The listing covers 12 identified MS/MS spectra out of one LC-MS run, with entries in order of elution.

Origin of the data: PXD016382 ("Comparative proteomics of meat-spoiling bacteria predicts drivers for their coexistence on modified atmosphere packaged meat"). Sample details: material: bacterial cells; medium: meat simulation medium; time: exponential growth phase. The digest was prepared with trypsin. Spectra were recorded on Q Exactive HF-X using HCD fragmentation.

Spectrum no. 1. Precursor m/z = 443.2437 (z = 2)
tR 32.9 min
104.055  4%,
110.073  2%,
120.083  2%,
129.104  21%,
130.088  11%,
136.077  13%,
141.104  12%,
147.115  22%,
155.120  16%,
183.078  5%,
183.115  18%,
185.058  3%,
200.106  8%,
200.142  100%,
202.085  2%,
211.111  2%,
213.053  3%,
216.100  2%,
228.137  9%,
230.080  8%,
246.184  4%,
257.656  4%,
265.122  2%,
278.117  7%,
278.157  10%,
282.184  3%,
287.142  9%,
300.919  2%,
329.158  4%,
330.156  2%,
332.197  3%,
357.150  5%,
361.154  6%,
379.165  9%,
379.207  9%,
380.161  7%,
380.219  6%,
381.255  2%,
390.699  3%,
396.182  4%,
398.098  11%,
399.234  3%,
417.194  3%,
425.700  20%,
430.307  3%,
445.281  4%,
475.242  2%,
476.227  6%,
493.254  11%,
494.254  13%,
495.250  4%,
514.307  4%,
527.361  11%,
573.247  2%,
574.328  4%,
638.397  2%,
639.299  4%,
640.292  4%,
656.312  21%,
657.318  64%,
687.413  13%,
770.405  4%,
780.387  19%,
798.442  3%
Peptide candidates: {"DNEPALVK": "90%"}
Annotation: [(147.115, "y1"), (246.184, "y2"), (430.307, "y4"), (527.361, "y5"), (230.080, "b2"), (129.104, "y1-H2O"), (130.088, "y1-NH3"), (638.397, "y6-H2O"), (213.053, "b2-NH3"), (202.085, "a2")]

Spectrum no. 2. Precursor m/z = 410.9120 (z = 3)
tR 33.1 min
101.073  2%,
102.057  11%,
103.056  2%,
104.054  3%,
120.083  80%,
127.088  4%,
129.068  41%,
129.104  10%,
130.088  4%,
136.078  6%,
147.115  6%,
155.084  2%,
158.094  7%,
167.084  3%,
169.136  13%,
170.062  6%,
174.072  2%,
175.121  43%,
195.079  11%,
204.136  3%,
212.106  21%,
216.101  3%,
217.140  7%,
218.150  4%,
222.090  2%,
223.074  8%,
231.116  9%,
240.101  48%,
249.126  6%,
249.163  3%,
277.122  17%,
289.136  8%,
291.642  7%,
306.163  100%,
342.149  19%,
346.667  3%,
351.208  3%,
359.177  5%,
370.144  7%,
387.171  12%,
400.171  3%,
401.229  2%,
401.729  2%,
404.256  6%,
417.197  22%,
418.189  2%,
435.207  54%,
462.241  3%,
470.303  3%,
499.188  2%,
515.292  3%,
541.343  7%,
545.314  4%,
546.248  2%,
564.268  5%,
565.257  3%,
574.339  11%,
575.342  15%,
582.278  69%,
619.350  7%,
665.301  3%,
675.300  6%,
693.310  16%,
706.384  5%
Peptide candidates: {"KLLDAASQSVAK": "90%"}
Annotation: [(147.115, "y1"), (218.150, "y2"), (404.256, "y4"), (619.350, "y6"), (470.303, "b4"), (541.343, "b5"), (129.104, "y1-H2O"), (130.088, "y1-NH3"), (515.292, "y5-NH3"), (169.136, "b3-H2O(2+)"), (101.073, "immonium Q")]

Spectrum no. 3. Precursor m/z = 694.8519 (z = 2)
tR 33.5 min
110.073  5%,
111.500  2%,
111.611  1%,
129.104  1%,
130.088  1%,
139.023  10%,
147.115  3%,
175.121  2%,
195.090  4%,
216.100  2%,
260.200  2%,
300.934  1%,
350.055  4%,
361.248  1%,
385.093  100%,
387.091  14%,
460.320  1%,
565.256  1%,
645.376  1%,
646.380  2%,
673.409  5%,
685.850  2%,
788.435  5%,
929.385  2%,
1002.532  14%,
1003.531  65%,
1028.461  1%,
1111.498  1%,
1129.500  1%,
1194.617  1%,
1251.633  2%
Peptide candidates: {"HGGYAQEADVTIK": "90%"}
Annotation: [(147.115, "y1"), (260.200, "y2"), (361.248, "y3"), (460.320, "y4"), (646.380, "y6"), (1194.617, "y11"), (1251.633, "y12"), (195.090, "b2"), (929.385, "b9"), (1028.461, "b10"), (1129.500, "b11"), (565.256, "b11(2+)"), (129.104, "y1-H2O"), (130.088, "y1-NH3"), (1111.498, "b11-H2O"), (685.850, "parent-H2O(2+)"), (110.073, "immonium H")]

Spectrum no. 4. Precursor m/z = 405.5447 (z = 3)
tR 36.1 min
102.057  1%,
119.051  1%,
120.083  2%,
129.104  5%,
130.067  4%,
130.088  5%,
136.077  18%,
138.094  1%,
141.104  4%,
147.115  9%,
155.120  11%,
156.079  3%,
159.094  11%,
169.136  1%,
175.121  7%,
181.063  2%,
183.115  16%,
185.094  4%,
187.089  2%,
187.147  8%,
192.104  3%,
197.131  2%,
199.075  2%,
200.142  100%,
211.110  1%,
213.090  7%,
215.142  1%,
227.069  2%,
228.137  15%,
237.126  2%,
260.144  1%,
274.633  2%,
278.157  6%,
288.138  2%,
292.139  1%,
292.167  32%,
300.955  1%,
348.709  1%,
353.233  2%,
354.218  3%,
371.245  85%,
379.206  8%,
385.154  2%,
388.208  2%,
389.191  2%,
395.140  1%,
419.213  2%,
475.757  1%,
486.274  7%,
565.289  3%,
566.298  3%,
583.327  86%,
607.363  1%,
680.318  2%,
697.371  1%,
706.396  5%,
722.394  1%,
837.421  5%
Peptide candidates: {"YTIDDANKFK": "90%"}
Annotation: [(147.115, "y1"), (607.363, "y5"), (722.394, "y6"), (837.421, "y7"), (419.213, "y7(2+)"), (475.757, "y8(2+)"), (129.104, "y1-H2O"), (130.088, "y1-NH3"), (237.126, "a2"), (120.083, "immonium F"), (136.077, "immonium Y")]

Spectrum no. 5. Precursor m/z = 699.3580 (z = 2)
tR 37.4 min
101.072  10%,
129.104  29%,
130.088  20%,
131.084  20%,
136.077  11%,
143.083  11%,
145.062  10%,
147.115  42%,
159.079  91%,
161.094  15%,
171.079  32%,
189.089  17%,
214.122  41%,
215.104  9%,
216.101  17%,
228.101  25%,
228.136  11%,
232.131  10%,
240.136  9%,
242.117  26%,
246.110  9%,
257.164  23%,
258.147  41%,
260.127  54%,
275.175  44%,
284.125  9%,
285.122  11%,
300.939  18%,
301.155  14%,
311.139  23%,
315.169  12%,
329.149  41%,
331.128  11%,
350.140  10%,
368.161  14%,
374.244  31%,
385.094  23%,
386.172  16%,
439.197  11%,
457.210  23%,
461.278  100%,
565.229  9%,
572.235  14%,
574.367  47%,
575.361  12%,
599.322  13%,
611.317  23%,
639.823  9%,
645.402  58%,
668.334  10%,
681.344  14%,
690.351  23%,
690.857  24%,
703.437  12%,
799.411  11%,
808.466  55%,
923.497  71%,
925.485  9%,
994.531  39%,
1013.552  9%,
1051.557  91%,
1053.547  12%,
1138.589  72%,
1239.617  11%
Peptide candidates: {"TGTSGADYALSVQK": "99%"}
Annotation: [(147.115, "y1"), (275.175, "y2"), (374.244, "y3"), (461.278, "y4"), (574.367, "y5"), (645.402, "y6"), (808.466, "y7"), (923.497, "y8"), (994.531, "y9"), (1051.557, "y10"), (1138.589, "y11"), (159.079, "b2"), (260.127, "b3"), (129.104, "y1-H2O"), (130.088, "y1-NH3"), (257.164, "y2-H2O"), (258.147, "y2-NH3"), (611.317, "y12-H2O(2+)"), (639.823, "y13-H2O(2+)"), (242.117, "b3-H2O"), (329.149, "b4-H2O"), (386.172, "b5-H2O"), (457.210, "b6-H2O"), (572.235, "b7-H2O"), (131.084, "a2"), (232.131, "a3"), (690.351, "parent-H2O(2+)"), (145.062, "internal SG"), (161.094, "internal TS-CO"), (171.079, "internal TS-H2O"), (189.089, "internal TS"), (216.101, "internal SGA"), (228.101, "internal GTS-H2O"), (228.136, "internal VQ"), (246.110, "internal GTS"), (315.169, "internal SVQ"), (331.128, "internal SGAD"), (350.140, "internal ADY"), (101.072, "immonium Q"), (136.077, "immonium Y"), (690.857, "parent-H2O(2+) iso1")]

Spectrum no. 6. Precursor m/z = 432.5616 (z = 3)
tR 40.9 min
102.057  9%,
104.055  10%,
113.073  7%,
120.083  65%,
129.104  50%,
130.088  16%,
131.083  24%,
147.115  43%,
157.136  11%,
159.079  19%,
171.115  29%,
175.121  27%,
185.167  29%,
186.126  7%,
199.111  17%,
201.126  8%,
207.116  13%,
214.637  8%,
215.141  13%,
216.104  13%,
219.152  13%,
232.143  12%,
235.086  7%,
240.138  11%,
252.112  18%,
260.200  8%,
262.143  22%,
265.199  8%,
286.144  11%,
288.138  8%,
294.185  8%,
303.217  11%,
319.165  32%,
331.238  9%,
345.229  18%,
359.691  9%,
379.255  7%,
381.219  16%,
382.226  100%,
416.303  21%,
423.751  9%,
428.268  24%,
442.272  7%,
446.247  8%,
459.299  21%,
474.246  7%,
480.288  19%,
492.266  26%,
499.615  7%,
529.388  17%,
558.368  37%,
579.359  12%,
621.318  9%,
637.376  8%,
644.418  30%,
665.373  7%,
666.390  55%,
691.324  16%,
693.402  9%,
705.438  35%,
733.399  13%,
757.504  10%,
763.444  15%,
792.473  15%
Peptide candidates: {"NHPGIDGIM(ox)IGR": "90%"}
Annotation: [(175.121, "y1"), (232.143, "y2"), (345.229, "y3"), (492.266, "y4"), (252.112, "b2"), (691.324, "b7"), (428.268, "y4-CH4SO"), (235.086, "b2-NH3"), (104.055, "immonium M")]
Probably mixed in: VLEKNEQELDILKR/4 at m/z 432.50, with y2 303.217, y3 416.303, y4 529.388, y5 644.418, y6 757.504

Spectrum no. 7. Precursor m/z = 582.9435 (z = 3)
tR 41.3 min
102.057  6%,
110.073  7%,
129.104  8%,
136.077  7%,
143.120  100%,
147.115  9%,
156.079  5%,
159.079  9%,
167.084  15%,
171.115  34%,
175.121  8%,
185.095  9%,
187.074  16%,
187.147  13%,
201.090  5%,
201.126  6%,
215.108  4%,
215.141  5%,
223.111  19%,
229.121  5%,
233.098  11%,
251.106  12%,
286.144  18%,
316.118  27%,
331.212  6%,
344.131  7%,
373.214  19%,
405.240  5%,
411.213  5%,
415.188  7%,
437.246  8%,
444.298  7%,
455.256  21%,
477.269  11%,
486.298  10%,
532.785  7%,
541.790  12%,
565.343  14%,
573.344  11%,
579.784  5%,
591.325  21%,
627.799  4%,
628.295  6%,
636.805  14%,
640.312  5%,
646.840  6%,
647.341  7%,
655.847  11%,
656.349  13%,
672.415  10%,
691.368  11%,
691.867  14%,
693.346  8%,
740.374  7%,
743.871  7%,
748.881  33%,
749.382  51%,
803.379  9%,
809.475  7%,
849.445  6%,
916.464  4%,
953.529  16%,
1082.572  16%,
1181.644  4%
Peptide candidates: {"EMTLNDGHTFVEPEK": "90%"}
Annotation: [(147.115, "y1"), (373.214, "y3"), (849.445, "y7"), (579.784, "y10(2+)"), (636.805, "y11(2+)"), (693.346, "y12(2+)"), (743.871, "y13(2+)"), (129.104, "y1-H2O"), (627.799, "y11-H2O(2+)"), (628.295, "y11-NH3(2+)"), (344.131, "b3-H2O"), (102.057, "a1"), (233.098, "a2"), (110.073, "immonium H")]

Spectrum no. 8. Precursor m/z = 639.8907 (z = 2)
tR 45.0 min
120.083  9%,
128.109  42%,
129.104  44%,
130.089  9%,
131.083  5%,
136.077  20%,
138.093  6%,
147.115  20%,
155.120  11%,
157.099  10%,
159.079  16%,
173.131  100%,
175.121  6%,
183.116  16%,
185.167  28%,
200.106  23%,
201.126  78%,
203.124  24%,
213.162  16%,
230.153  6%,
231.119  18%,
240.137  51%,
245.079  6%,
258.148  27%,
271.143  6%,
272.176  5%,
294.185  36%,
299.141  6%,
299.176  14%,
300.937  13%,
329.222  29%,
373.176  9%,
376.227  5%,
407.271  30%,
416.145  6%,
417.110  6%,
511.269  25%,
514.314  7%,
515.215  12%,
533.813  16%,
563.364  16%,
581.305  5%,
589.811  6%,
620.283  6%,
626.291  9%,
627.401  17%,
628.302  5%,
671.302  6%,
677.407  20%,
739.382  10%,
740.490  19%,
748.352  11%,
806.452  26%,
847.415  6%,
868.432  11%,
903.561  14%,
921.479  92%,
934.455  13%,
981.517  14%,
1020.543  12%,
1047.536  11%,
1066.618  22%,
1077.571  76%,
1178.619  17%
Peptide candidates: {"LVYYLLNKPR": "90%"}
Annotation: [(175.121, "y1"), (272.176, "y2"), (514.314, "y4"), (627.401, "y5"), (740.490, "y6"), (903.561, "y7"), (1066.618, "y8"), (533.813, "y8(2+)"), (213.162, "b2"), (376.227, "b3"), (185.167, "a2"), (136.077, "immonium Y")]
Probably mixed in: VTGVDENGVIFK/2 at m/z 639.35, with y1 147.115, b2 201.126, b3 258.148, y2 294.185, y3 407.271, y5 563.364, y6 677.407, y7 806.452, y8 921.479, y9 1020.543, y10 1077.571, y11 1178.619

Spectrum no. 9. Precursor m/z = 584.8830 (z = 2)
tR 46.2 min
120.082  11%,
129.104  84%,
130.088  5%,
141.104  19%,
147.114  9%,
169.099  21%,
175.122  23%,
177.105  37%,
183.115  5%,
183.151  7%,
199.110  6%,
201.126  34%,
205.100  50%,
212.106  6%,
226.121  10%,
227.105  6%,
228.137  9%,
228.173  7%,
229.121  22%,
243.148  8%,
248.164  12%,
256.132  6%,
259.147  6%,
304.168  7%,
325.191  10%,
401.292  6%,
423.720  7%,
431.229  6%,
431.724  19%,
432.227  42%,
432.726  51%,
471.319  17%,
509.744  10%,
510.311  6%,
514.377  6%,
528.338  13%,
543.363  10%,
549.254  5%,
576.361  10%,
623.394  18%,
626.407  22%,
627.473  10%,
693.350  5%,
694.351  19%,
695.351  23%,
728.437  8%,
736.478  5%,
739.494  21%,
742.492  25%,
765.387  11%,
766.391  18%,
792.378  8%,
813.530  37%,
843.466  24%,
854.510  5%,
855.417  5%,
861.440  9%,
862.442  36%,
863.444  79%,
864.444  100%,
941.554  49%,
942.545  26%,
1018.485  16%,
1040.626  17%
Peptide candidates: {"INKADLIILR": "90%"}
Annotation: [(175.122, "y1"), (401.292, "y3"), (514.377, "y4"), (742.492, "y6"), (813.530, "y7"), (471.319, "y8(2+)"), (528.338, "y9(2+)"), (228.137, "b2")]

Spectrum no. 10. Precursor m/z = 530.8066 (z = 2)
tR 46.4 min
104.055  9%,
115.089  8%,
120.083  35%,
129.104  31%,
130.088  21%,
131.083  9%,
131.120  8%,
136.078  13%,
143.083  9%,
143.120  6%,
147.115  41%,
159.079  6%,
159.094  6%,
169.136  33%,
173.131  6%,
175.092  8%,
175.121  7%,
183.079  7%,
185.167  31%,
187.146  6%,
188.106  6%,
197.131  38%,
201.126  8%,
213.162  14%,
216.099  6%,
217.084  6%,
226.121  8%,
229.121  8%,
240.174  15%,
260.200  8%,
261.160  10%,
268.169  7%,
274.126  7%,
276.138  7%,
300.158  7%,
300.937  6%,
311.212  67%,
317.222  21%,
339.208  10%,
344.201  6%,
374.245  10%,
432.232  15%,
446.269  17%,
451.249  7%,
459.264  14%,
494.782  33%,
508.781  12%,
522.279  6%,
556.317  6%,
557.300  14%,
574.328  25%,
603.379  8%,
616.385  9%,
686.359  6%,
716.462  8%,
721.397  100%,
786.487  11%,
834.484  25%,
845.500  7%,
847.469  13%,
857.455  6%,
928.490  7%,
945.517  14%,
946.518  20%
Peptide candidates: {"NTELLETLK": "90%"}
Annotation: [(147.115, "y1"), (260.200, "y2"), (603.379, "y5"), (716.462, "y6"), (845.500, "y7"), (216.099, "b2"), (129.104, "y1-H2O"), (130.088, "y1-NH3"), (188.106, "a2")]

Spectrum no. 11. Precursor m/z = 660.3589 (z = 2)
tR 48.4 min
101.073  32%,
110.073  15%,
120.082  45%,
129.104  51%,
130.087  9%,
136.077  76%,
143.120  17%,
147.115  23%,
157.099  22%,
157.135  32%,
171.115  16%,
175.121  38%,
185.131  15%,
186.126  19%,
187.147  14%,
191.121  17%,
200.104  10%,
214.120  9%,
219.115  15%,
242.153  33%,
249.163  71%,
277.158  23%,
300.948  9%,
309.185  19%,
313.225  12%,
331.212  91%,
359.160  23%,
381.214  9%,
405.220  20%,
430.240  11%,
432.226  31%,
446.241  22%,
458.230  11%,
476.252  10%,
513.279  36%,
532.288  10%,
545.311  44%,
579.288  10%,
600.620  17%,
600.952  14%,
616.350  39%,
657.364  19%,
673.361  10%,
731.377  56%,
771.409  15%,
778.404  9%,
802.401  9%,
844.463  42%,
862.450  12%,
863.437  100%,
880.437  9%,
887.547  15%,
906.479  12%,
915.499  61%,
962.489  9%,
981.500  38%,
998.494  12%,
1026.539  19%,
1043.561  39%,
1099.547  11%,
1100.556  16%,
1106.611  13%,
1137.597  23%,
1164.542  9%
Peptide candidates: {"YLQALDAIQER": "99%"}
Annotation: [(175.121, "y1"), (432.226, "y3"), (545.311, "y4"), (616.350, "y5"), (731.377, "y6"), (844.463, "y7"), (915.499, "y8"), (1043.561, "y9"), (277.158, "b2"), (405.220, "b3"), (476.252, "b4"), (1026.539, "y9-NH3"), (513.279, "y9-H2O(2+)"), (249.163, "a2"), (101.073, "immonium Q"), (136.077, "immonium Y")]

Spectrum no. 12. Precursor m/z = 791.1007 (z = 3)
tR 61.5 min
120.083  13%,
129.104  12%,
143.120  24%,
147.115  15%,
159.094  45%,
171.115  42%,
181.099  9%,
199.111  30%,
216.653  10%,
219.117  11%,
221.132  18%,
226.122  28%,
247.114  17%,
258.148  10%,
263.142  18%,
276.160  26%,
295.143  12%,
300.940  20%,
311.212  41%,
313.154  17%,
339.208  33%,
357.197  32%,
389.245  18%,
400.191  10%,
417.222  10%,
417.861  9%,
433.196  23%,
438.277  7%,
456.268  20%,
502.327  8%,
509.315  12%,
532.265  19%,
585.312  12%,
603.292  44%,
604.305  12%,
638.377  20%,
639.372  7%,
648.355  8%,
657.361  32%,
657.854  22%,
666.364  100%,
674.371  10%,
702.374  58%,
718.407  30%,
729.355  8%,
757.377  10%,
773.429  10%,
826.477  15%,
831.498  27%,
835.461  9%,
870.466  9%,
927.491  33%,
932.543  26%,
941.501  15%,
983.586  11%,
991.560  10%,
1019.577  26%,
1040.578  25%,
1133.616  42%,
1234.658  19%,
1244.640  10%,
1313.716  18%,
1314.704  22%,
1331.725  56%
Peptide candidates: {"AVWVM(ox)VPAGIPTNSTIDTLIEK": "99%"}
Annotation: [(147.115, "y1"), (276.160, "y2"), (389.245, "y3"), (502.327, "y4"), (718.407, "y6"), (831.498, "y7"), (932.543, "y8"), (1019.577, "y9"), (1133.616, "y10"), (1234.658, "y11"), (1331.725, "y12"), (666.364, "y12(2+)"), (835.461, "y16(2+)"), (171.115, "b2"), (357.197, "b3"), (456.268, "b4"), (702.374, "b6"), (870.466, "b8"), (927.491, "b9"), (1040.578, "b10"), (129.104, "y1-H2O"), (258.148, "y2-H2O"), (1313.716, "y12-H2O"), (1314.704, "y12-NH3"), (657.361, "y12-H2O(2+)"), (657.854, "y12-NH3(2+)"), (638.377, "b6-CH4SO"), (143.120, "a2"), (181.099, "internal PT-H2O"), (199.111, "internal PT"), (219.117, "internal VM(ox)-CO"), (226.122, "internal PAG"), (247.114, "internal VM(ox)"), (295.143, "internal PTN-H2O"), (313.154, "internal PTN"), (339.208, "internal PAGI"), (400.191, "internal PTNS"), (433.196, "internal WVM(ox)"), (532.265, "internal VWVM(ox)"), (159.094, "immonium W")]